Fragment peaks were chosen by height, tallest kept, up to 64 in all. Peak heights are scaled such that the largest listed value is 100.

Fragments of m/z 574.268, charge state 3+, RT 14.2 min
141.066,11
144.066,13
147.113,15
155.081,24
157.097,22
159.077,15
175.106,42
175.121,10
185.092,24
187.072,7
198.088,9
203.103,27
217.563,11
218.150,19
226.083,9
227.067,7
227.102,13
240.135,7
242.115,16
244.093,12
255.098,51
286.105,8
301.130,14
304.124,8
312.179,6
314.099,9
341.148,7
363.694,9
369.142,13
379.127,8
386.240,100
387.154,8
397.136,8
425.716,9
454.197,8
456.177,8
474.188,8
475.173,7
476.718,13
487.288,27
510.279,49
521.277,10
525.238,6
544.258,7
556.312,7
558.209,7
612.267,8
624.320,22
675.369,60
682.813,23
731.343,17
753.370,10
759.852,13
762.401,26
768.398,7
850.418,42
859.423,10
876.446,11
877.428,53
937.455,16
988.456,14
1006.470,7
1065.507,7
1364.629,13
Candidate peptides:
- TTGPPSDQSPENPTHR (99%)
Modified residues: none; Share of listed intensity explained: 33%; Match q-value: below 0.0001; Protein: Membrane-associated progesterone receptor component 1 (CYB5D2, E1BLU0); Position in protein: 221-236; Observed mass: 1719.782 Da
Peak assignments: y4 510.28 | a2 175.11 | y7 850.42 | b2 203.10 | b2-H2O 185.09 | y12²⁺ 682.81 | y5 624.32 | y13²⁺ 731.34 | y8 937.46 | b3-H2O 242.12 | y12 1364.63 | y14²⁺ 759.85 | y6 753.37 | y1 175.12 | y7²⁺ 425.72 | int PPSDQS 612.27 | y9 1065.51 | int PEN 341.15 | y2 312.18

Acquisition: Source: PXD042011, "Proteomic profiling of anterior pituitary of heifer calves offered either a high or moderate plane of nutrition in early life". Source species: Bos taurus. Sample details: material: anterior pituitary; time: 21 weeks of age. The proteins underwent trypsin digestion. Fragmentation was carried out by HCD, with Q Exactive HF as the instrument.